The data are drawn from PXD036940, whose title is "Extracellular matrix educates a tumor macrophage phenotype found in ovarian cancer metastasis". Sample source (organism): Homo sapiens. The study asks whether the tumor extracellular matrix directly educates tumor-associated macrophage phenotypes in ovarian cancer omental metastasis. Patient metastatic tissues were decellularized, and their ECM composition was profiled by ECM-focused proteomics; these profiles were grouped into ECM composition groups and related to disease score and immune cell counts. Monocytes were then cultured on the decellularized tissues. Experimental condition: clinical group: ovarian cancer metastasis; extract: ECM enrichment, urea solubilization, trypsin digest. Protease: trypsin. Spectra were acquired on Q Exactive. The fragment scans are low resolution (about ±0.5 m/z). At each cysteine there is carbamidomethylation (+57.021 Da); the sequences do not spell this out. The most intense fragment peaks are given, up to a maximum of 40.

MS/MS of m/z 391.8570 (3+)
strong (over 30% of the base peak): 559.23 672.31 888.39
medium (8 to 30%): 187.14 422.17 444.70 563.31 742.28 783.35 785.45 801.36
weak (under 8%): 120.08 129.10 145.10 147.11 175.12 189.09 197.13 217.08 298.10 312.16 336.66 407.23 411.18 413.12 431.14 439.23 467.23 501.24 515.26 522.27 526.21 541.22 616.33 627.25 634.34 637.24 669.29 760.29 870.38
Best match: GM[Oxidation]VPNTGQPEK
ID confidence: 90%
PTMs: oxidation on M2 | Chemical formula: C48H80N14O18S | Mass error: -0.3 ppm | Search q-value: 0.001 | Protein: Zinc finger SWIM domain-containing protein 3 (ZSWIM3, Q96MP5) | Residues: 602-612 | Order taken from the database: M2-V3, P4-N5, P9-E10
Fragment annotation:
  129.10 y1-H2O
  147.11 y1
  187.14 y3²⁺ or b2-H2O
  501.24 y4
  515.26 b5
  541.22 y5-NH3
  559.23 y10²⁺
  616.33 b6
  783.35 b8-H2O
  801.36 b8
  870.38 y8